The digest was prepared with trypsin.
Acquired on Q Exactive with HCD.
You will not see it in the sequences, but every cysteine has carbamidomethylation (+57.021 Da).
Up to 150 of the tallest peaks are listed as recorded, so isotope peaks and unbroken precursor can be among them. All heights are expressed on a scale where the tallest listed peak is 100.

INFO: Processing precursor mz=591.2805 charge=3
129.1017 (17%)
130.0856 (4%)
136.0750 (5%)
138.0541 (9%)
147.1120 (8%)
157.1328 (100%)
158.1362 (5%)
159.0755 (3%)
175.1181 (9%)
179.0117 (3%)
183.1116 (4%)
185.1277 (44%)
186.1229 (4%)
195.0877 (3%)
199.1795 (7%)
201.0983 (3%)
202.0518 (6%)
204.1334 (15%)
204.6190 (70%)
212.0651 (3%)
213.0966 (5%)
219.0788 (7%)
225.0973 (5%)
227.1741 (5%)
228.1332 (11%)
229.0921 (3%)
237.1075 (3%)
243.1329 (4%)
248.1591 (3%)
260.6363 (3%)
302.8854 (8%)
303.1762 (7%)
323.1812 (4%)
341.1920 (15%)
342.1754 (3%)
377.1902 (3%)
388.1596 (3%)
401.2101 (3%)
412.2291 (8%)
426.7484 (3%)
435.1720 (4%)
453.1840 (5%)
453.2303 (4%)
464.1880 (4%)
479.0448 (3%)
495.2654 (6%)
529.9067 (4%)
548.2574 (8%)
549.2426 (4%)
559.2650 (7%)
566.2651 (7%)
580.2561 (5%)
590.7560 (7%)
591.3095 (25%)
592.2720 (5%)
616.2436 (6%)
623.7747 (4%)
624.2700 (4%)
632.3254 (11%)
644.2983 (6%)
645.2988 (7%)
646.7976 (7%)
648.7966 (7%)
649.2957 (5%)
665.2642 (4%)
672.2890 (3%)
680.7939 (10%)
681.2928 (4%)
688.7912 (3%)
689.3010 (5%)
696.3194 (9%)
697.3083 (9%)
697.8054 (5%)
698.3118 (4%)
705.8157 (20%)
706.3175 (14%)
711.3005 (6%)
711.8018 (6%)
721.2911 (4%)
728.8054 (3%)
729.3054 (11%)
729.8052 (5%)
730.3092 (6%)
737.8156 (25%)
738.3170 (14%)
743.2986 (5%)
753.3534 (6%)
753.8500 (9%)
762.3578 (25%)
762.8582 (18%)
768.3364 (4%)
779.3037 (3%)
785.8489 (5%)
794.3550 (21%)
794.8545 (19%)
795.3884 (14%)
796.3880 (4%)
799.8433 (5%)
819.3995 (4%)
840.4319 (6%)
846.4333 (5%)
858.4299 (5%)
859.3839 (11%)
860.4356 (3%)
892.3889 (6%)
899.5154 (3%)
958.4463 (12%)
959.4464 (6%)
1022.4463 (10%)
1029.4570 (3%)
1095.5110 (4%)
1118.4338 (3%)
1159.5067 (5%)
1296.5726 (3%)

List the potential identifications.
ALLNNSHYYHM[Oxidation]AHGK (confidence 99%)

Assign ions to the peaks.
157.1328 [a2], 185.1277 [b2], 762.3578 [y13-CH4SO^2], 737.8156 [y12^2], 794.3550 [y13^2], 705.8157 [y12-CH4SO^2], 794.8545 [y13^2 13C], 762.8582 [y13-CH4SO^2 13C], 129.1017 [y1-H2O], 341.1920 [y3], 204.1334 [y2], 795.3884 [y7-CH4SO], 706.3175 [y12-CH4SO^2 13C], 738.3170 [y12^2 13C], 958.4463 [y8-CH4SO], 859.3839 [y7], 729.3054 [y12-NH3^2], 632.3254 [y6-CH4SO], 1022.4463 [y8], 680.7939 [y11^2], 696.3194 [y6], 412.2291 [y4], 147.1120 [y1], 548.2574 [y9-CH4SO^2], 559.2650 [y5], 648.7966 [y11-CH4SO^2], 959.4464 [y8-CH4SO 13C], 495.2654 [y5-CH4SO], 730.3092 [y12-NH3^2 13C2], 1159.5067 [y9], 580.2561 [y9^2], 136.0750 [imm. Y], 649.2957 [y11-CH4SO^2 13C], 453.1840 [int. NNSH], 158.1362 [a2 13C], 729.8052 [y12-NH3^2 13C], 785.8489 [y13-NH3^2], 130.0856 [y1-NH3], 529.9067 [y13^3], 323.1812 [y3-H2O], 1095.5110 [y9-CH4SO], 681.2928 [y11^2 13C], 464.1880 [int. HYY], 186.1229 [y2-H2O], 796.3880 [y7-CH4SO 13C], 623.7747 [y10^2], 1296.5726 [y11-CH4SO], 728.8054 [y12-H2O^2], 672.2890 [b11-NH3^2], 388.1596 [int. SHY], 342.1754 [int. LNN]